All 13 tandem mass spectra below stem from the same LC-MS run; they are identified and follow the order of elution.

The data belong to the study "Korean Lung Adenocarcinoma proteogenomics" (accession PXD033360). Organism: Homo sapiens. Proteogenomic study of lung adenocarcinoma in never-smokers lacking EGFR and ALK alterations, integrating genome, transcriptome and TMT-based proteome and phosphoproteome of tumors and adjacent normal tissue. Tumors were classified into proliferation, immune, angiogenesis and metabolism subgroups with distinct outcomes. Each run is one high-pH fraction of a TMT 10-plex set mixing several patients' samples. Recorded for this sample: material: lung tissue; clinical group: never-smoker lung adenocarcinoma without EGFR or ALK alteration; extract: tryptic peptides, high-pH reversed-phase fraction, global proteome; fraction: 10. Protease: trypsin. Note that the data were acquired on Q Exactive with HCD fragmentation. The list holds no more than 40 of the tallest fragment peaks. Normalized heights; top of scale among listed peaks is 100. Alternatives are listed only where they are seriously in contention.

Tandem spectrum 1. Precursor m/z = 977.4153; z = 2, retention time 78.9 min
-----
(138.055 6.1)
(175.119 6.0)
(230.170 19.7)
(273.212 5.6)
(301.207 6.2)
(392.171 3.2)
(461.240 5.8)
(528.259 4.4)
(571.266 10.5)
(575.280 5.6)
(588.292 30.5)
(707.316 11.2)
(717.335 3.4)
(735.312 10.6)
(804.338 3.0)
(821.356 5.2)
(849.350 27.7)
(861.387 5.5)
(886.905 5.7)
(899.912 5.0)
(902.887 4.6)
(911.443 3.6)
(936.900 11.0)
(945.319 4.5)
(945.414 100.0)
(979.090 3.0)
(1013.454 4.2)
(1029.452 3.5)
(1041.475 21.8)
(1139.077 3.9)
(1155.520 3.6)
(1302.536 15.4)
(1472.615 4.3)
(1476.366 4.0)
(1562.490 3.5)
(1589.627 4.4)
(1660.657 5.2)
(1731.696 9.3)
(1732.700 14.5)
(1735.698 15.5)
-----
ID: (tmt)-AC(cam)NC(cam)NPM(ox)GSEPVGC(cam)R (firm, 99%)
Modifications: a TMT 6/10/11-plex tag on the N-terminus, carbamidomethylation on C2, carbamidomethylation on C4, oxidation on M7 and carbamidomethylation on C14; Elemental formula: C72[13C]4H125N24[15N]O27S4; Calculated monoisotopic mass: 1952.8164 Da; Neutral mass: 1952.816 Da
Annotated peaks:
y1+ +R 175.119
y3+ +GC(cam) 392.171
y5+ +PV 588.292
y6+ +E 717.335
y8+ +GS 861.387
b1+ +(tmt)-A 301.207
b2+ +C(cam) 461.240
b3+ +N 575.280
b4+ +C(cam) 735.312
b5+ +N 849.350
y5-NH3+ 571.266
y10-CH4SO+ 1041.475
y11-CH4SO+ 1155.520
y14-CH4SO+ 1589.627
b10-CH4SO+ 1302.536
a1+ 273.212
a4+ 707.316
a5+ 821.356
prec-CH4SO++ 945.414
tag ion 230.170

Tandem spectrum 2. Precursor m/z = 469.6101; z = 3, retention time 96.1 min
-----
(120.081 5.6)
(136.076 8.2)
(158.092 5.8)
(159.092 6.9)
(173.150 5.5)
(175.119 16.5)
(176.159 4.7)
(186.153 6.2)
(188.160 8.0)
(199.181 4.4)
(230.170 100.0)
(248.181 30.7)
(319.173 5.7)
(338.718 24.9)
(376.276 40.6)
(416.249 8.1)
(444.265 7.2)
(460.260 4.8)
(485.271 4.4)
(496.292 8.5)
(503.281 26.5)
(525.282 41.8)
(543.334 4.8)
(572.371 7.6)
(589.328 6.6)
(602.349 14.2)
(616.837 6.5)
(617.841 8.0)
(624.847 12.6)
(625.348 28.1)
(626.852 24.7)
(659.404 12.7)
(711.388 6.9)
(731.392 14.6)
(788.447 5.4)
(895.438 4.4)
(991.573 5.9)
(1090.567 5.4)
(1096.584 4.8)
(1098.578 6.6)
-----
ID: (tmt)-WSVESGRK(tmt) (firm, 99%)
Modifications: a TMT 6/10/11-plex tag on the N-terminus and a TMT 6/10/11-plex tag on K8; Elemental formula: C57[13C]8H105N15[15N]2O17; Calculated monoisotopic mass: 1405.8083 Da; Neutral mass: 1405.808 Da
Annotated peaks:
y1+ +K(tmt) 376.276
y4++ +SGR 338.718
y7+ +SVE 991.573
y7++ 496.292
b1+ +(tmt)-W 416.249
b2+ +S 503.281
b3+ +V 602.349
b4+ +E 731.392
y3-NH3+ 572.371
y4-NH3+ 659.404
y5-NH3+ 788.447
y6-NH3++ 444.265
b2-H2O+ 485.271
W immonium 159.092
tag ion 230.170

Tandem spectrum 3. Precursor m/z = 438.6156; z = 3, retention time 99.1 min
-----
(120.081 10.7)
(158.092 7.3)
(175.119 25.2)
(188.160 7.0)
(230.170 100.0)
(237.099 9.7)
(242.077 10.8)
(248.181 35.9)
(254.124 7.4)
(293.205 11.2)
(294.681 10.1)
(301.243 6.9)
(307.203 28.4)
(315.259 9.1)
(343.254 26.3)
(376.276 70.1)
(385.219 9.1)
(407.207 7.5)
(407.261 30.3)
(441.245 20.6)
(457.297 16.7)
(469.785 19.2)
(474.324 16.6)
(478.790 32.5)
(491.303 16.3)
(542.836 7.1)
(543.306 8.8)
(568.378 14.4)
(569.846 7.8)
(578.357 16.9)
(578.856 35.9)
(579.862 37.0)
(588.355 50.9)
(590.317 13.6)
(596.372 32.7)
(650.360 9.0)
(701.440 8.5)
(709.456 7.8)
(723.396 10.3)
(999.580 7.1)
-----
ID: (tmt)-INRLPDK(tmt) (firm, 99%)
Modifications: a TMT 6/10/11-plex tag on the N-terminus and a TMT 6/10/11-plex tag on K7; Elemental formula: C53[13C]8H106N14[15N]2O15; Calculated monoisotopic mass: 1312.8233 Da; Neutral mass: 1312.825 Da
Annotated peaks:
y1+ +K(tmt) 376.276
y2+ +D 491.303
y3+ +P 588.355
y3++ 294.681
y4+ +L 701.440
b1+ +(tmt)-I 343.254
b2+ +N 457.297
b3++ +R 307.203
b6++ +LPD 469.785
b3-NH3+ 596.372
b4-NH3+ 709.456
a1+ 315.259
tag ion 230.170

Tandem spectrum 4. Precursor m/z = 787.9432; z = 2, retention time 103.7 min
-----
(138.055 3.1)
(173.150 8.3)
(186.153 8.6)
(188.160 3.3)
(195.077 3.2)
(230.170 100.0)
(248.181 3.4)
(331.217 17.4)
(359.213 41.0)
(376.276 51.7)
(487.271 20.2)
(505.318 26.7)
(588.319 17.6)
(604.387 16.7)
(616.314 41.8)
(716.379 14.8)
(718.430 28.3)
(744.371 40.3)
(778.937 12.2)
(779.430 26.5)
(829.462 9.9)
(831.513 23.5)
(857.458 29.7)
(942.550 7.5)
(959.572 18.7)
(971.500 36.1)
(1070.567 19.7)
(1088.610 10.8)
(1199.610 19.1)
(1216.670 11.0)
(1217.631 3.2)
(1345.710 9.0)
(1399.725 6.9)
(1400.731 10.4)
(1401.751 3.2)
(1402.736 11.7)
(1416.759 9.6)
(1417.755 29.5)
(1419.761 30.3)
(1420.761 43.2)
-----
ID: (tmt)-EQEQLNVEK(tmt) (firm, 99%)
Modifications: a TMT 6/10/11-plex tag on the N-terminus and a TMT 6/10/11-plex tag on K9; Elemental formula: C62[13C]8H117N15[15N]2O23; Calculated monoisotopic mass: 1573.8717 Da; Neutral mass: 1573.872 Da
Annotated peaks:
y1+ +K(tmt) 376.276
y2+ +E 505.318
y3+ +V 604.387
y4+ +N 718.430
y5+ +L 831.513
y6+ +Q 959.572
y7+ +E 1088.610
y8+ +Q 1216.670
b1+ +(tmt)-E 359.213
b2+ +Q 487.271
b3+ +E 616.314
b4+ +Q 744.371
b5+ +L 857.458
b6+ +N 971.500
b7+ +V 1070.567
b8+ +E 1199.610
y6-NH3+ 942.550
a1+ 331.217
a3+ 588.319
a4+ 716.379
a5+ 829.462
prec-H2O++ 778.937
prec-NH3++ 779.430
tag ion 230.170

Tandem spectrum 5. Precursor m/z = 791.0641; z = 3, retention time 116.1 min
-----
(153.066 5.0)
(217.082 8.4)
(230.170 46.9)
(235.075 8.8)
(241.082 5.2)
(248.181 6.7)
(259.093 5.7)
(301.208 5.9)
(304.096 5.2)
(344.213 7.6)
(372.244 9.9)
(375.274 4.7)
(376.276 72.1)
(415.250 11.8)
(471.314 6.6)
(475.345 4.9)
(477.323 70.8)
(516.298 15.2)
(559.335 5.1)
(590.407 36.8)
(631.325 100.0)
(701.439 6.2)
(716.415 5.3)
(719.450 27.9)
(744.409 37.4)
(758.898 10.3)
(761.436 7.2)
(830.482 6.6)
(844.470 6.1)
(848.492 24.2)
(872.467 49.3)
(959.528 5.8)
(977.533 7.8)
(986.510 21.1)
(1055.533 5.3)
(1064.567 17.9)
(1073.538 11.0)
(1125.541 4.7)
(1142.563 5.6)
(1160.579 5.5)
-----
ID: (tmt)-NATDLQNSSM(ox)SEEELTK(tmt) (firm, 99%)
Modifications: a TMT 6/10/11-plex tag on the N-terminus, oxidation on M10 and a TMT 6/10/11-plex tag on K17; Elemental formula: C91[13C]8H165N23[15N]2O39S; Calculated monoisotopic mass: 2370.1626 Da; Neutral mass: 2370.170 Da
Annotated peaks:
y1+ +K(tmt) 376.276
y2+ +T 477.323
y3+ +L 590.407
y4+ +E 719.450
y5+ +E 848.492
y6+ +E 977.533
y7+ +S 1064.567
b1+ +(tmt)-N 344.213
b2+ +A 415.250
b3+ +T 516.298
b4+ +D 631.325
b5+ +L 744.409
b6+ +Q 872.467
b7+ +N 986.510
b8+ +S 1073.538
b9+ +S 1160.579
y4-H2O+ 701.439
y5-H2O+ 830.482
y6-H2O+ 959.528
b8-H2O+ 1055.533
b9-H2O+ 1142.563
a5+ 716.415
a6+ 844.470
TD internal 217.082
SM(ox) internal 235.075
EE-H2O internal 241.082
EE internal 259.093
tag ion 230.170

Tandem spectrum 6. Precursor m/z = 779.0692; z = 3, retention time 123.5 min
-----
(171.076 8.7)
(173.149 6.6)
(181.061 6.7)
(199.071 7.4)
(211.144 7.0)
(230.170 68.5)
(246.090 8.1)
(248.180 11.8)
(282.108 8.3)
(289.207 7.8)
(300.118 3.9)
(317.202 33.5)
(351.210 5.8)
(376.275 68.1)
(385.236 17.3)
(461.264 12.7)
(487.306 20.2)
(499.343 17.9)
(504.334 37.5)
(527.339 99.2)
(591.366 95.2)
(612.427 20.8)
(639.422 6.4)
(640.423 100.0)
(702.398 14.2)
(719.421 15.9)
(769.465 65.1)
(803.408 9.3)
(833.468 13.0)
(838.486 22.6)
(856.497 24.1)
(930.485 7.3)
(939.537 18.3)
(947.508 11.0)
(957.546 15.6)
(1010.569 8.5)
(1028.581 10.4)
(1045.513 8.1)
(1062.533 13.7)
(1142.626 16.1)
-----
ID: (tmt)-SPLIESTANMDNNQSQK(tmt) (firm, 99%)
Modifications: a TMT 6/10/11-plex tag on the N-terminus and a TMT 6/10/11-plex tag on K17; Elemental formula: C91[13C]8H165N25[15N]2O35S; Calculated monoisotopic mass: 2334.1891 Da; Neutral mass: 2334.186 Da
Annotated peaks:
y1+ +K(tmt) 376.275
y2+ +Q 504.334
y3+ +S 591.366
y4+ +Q 719.421
y5+ +N 833.468
y6+ +N 947.508
y7+ +D 1062.533
b1+ +(tmt)-S 317.202
b3+ +PL 527.339
b4+ +I 640.423
b5+ +E 769.465
b6+ +S 856.497
b7+ +T 957.546
b8+ +A 1028.581
b9+ +N 1142.626
y2-NH3+ 487.306
y4-NH3+ 702.398
y4-H2O++ 351.210
y6-NH3+ 930.485
y7-NH3+ 1045.513
b6-H2O+ 838.486
b7-H2O+ 939.537
b8-H2O+ 1010.569
a1+ 289.207
a3+ 499.343
a4+ 612.427
PL internal 211.144
NM internal 246.090
tag ion 230.170

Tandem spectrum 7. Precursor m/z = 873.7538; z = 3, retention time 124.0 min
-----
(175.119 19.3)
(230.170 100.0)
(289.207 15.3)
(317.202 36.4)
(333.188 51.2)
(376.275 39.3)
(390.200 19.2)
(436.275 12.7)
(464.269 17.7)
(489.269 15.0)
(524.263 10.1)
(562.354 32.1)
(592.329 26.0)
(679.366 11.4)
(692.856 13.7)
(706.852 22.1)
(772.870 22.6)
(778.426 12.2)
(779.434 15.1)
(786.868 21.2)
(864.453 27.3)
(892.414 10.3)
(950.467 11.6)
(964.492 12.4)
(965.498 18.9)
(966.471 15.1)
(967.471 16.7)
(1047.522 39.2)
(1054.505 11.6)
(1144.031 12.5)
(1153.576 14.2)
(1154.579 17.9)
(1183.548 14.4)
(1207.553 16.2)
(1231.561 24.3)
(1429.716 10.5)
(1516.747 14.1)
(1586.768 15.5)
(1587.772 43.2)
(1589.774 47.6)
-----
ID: (tmt)-C(cam)VPRPGGAVC(cam)EC(cam)PGGFQLDASR (good, 90%)
Modifications: a TMT 6/10/11-plex tag on the N-terminus, carbamidomethylation on C1, carbamidomethylation on C10 and carbamidomethylation on C12; Elemental formula: C106[13C]4H176N33[15N]O34S3; Calculated monoisotopic mass: 2618.2355 Da; Neutral mass: 2618.240 Da
Annotated peaks:
y1+ +R 175.119
y3+ +AS 333.188
y9+ 950.467
y10+ +P 1047.522
y10++ 524.263
y11+ +C(cam) 1207.553
b1+ +(tmt)-C(cam) 390.200
b2+ +V 489.269
b11++ 706.852
b12++ +C(cam) 786.868
b15++ +PGG 892.414
b19++ 1144.031
tag ion 230.170

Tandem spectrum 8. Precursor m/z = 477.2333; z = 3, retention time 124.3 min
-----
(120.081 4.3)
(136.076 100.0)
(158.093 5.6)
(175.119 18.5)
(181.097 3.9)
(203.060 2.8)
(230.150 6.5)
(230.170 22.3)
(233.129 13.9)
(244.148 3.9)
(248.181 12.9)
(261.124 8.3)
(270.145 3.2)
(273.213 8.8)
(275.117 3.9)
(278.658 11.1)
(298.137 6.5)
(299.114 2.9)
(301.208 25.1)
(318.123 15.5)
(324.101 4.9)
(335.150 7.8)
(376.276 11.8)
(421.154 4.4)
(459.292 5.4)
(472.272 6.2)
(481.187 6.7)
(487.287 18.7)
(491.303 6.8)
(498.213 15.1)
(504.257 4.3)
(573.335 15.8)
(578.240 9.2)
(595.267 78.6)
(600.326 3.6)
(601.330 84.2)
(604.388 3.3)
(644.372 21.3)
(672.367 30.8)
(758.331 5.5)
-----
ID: (tmt)-AWNAYPYC(cam)R (firm, 99%)
Modifications: a TMT 6/10/11-plex tag on the N-terminus and carbamidomethylation on C8; Elemental formula: C63[13C]4H93N16[15N]O16S; Calculated monoisotopic mass: 1428.6811 Da; Neutral mass: 1428.678 Da
Annotated peaks:
y1+ +R 175.119
y2+ +C(cam) 335.150
y3+ +Y 498.213
y4+ +P 595.267
y4++ 298.137
y5+ +Y 758.331
b1+ +(tmt)-A 301.208
b2+ +W 487.287
b3+ +N 601.330
b4+ +A 672.367
y1-NH3+ 158.093
y2-NH3+ 318.123
y3-NH3+ 481.187
y4-NH3+ 578.240
a1+ 273.213
a2+ 459.292
a3+ 573.335
a4+ 644.372
YP-CO internal 233.129
YP internal 261.124
YC(cam) internal 324.101
PYC(cam) internal 421.154
Y immonium 136.076
tag ion 230.170

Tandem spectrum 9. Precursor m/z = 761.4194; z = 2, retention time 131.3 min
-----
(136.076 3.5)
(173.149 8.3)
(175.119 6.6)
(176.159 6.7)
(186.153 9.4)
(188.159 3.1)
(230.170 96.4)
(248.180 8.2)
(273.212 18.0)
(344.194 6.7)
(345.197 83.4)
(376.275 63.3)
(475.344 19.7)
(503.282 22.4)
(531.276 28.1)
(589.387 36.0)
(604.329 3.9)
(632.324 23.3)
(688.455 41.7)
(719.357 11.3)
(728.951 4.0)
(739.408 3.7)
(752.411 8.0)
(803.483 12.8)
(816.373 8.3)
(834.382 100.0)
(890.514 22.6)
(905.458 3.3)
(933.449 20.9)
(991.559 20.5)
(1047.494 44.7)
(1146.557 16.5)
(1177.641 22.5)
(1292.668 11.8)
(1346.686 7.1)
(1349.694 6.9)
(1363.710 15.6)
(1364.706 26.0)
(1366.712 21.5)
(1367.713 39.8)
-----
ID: (tmt)-DWTSDVNVK(tmt) (firm, 99%)
Modifications: a TMT 6/10/11-plex tag on the N-terminus and a TMT 6/10/11-plex tag on K9; Elemental formula: C62[13C]8H110N14[15N]2O21; Calculated monoisotopic mass: 1520.8241 Da; Neutral mass: 1520.824 Da
Annotated peaks:
y1+ +K(tmt) 376.275
y2+ +V 475.344
y3+ +N 589.387
y4+ +V 688.455
y5+ +D 803.483
y6+ +S 890.514
y7+ +T 991.559
y8+ +W 1177.641
b1+ +(tmt)-D 345.197
b2+ +W 531.276
b3+ +T 632.324
b4+ +S 719.357
b5+ +D 834.382
b6+ +V 933.449
b7+ +N 1047.494
b8+ +V 1146.557
b5-H2O+ 816.373
a2+ 503.282
a3+ 604.329
a6+ 905.458
prec-H2O++ 752.411
tag ion 230.170

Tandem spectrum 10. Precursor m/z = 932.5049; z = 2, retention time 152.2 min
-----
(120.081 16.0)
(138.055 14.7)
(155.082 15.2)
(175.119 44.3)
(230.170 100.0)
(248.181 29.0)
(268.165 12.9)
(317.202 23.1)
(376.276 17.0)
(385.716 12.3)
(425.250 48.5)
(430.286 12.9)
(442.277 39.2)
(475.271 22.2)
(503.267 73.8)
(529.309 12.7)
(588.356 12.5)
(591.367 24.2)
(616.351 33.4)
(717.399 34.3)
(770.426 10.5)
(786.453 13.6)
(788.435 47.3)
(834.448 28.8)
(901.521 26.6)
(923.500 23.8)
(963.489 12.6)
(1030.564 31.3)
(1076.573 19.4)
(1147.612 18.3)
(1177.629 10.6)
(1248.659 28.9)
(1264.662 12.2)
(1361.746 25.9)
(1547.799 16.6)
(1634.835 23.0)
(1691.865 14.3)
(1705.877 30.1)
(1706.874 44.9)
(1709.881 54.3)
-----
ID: (tmt)-SGELTALEFSASPGLR (firm, 99%)
Modifications: a TMT 6/10/11-plex tag on the N-terminus; Elemental formula: C79[13C]4H135N20[15N]O27; Calculated monoisotopic mass: 1862.9941 Da; Neutral mass: 1862.995 Da
Annotated peaks:
y1+ +R 175.119
y4+ +PGL 442.277
y5+ +S 529.309
y8+ +FSA 834.448
y9+ +E 963.489
y10+ +L 1076.573
y11+ +A 1147.612
y12+ +T 1248.659
y13+ +L 1361.746
y15+ +GE 1547.799
b1+ +(tmt)-S 317.202
b3+ +GE 503.267
b4+ +L 616.351
b5+ +T 717.399
b6+ +A 788.435
b7+ +L 901.521
b8+ +E 1030.564
b9+ +F 1177.629
b10+ +S 1264.662
y4-NH3+ 425.250
b6-H2O+ 770.426
a3+ 475.271
a4+ 588.356
prec-H2O++ 923.500
PG internal 155.082
PGL internal 268.165
F immonium 120.081
tag ion 230.170

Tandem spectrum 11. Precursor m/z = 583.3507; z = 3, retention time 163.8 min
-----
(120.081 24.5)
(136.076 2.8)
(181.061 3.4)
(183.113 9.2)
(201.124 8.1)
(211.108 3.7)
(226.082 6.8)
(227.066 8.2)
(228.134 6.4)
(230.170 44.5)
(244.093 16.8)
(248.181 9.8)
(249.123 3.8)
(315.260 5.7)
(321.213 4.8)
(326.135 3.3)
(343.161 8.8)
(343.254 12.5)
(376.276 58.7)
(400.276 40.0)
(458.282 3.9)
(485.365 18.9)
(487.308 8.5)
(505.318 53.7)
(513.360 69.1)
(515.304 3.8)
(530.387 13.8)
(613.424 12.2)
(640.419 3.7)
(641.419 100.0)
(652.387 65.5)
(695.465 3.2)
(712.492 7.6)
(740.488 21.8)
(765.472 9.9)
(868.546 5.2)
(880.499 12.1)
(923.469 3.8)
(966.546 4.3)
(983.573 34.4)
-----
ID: (tmt)-LGIQVQDIFEK(tmt) (firm, 99%)
Modifications: a TMT 6/10/11-plex tag on the N-terminus and a TMT 6/10/11-plex tag on K11; Elemental formula: C75[13C]8H136N16[15N]2O22; Calculated monoisotopic mass: 1747.0286 Da; Neutral mass: 1747.030 Da
Annotated peaks:
y1+ +K(tmt) 376.276
y2+ +E 505.318
y3+ +F 652.387
y4+ +I 765.472
y5+ +D 880.499
b1+ +(tmt)-L 343.254
b2+ +G 400.276
b3+ +I 513.360
b4+ +Q 641.419
b5+ +V 740.488
b6+ +Q 868.546
b7+ +D 983.573
y2-H2O+ 487.308
b7-NH3+ 966.546
a1+ 315.260
a3+ 485.365
a4+ 613.424
a5+ 712.492
QV internal 228.134
QD internal 244.093
VQD internal 343.161
F immonium 120.081
tag ion 230.170

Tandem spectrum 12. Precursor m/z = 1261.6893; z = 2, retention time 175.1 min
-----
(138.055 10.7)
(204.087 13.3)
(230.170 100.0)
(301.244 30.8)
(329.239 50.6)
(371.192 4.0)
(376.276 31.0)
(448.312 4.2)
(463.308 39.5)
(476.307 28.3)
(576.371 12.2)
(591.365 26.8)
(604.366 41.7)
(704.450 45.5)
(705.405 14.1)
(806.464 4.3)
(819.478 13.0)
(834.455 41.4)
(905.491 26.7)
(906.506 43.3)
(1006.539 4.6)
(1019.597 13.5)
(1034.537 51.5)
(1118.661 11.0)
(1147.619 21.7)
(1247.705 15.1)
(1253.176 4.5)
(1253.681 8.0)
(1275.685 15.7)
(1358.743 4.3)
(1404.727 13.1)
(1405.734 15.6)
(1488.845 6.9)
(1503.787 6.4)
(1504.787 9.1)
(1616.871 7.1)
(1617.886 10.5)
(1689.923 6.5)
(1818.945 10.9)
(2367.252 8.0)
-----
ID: (tmt)-VFQTEAELQEVISDLQSK(tmt) (firm, 99%)
Modifications: a TMT 6/10/11-plex tag on the N-terminus and a TMT 6/10/11-plex tag on K18; Elemental formula: C106[13C]8H186N24[15N]2O37; Calculated monoisotopic mass: 2521.3681 Da; Neutral mass: 2521.364 Da
Annotated peaks:
y1+ +K(tmt) 376.276
y2+ +S 463.308
y3+ +Q 591.365
y4+ +L 704.450
y5+ +D 819.478
y6+ +S 906.506
y7+ +I 1019.597
y8+ +V 1118.661
y9+ +E 1247.705
y11+ +LQ 1488.845
y12+ +E 1617.886
b1+ +(tmt)-V 329.239
b2+ +F 476.307
b3+ +Q 604.366
b5+ +TE 834.455
b6+ +A 905.491
b7+ +E 1034.537
b8+ +L 1147.619
b9+ +Q 1275.685
b10+ +E 1404.727
b11+ +V 1503.787
b12+ +I 1616.871
b14+ +SD 1818.945
y10-NH3+ 1358.743
a1+ 301.244
a2+ 448.312
a3+ 576.371
a5+ 806.464
a7+ 1006.539
prec-NH3++ 1253.176
ELQ internal 371.192
tag ion 230.170
prec-NH3++ isotope 1253.681
b10+ isotope 1405.734
b11+ isotope 1504.787

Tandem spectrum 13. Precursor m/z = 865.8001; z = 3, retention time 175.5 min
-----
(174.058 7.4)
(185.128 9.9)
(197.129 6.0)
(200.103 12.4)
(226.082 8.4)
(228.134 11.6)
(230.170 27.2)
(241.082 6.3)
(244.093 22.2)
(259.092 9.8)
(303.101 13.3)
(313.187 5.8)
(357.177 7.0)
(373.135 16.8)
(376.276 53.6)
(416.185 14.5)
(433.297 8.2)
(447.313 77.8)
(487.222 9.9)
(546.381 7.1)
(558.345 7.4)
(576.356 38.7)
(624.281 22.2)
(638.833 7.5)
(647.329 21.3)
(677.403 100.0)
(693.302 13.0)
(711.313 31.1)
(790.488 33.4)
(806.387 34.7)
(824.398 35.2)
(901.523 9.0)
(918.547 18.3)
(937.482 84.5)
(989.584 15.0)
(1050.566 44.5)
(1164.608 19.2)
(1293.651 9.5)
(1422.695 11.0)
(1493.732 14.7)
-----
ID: (ac)-MELAHSLLLNEEALAQITEAK(tmt) (firm, 99%)
Modifications: acetylation on the N-terminus and a TMT 6/10/11-plex tag on K21; Elemental formula: C111[13C]4H192N27[15N]O37S; Calculated monoisotopic mass: 2594.3828 Da; Neutral mass: 2594.378 Da
Annotated peaks:
y1+ +K(tmt) 376.276
y2+ +A 447.313
y3+ +E 576.356
y4+ +T 677.403
y5+ +I 790.488
y6+ +Q 918.547
y7+ +A 989.584
b1+ +(ac)-M 174.058
b2+ +E 303.101
b3+ +L 416.185
b4+ +A 487.222
b5+ +H 624.281
b6+ +S 711.313
b7+ +L 824.398
b8+ +L 937.482
b9+ +L 1050.566
b10+ +N 1164.608
b11+ +E 1293.651
b11++ 647.329
b12+ +E 1422.695
b13+ +A 1493.732
y3-H2O+ 558.345
y6-NH3+ 901.523
b6-H2O+ 693.302
b7-H2O+ 806.387
LA internal 185.128
AQ internal 200.103
NE-H2O internal 226.082
LN internal 228.134
EE-H2O internal 241.082
NE internal 244.093
EE internal 259.092
LAQ internal 313.187
LNE internal 357.177
NEE internal 373.135
tag ion 230.170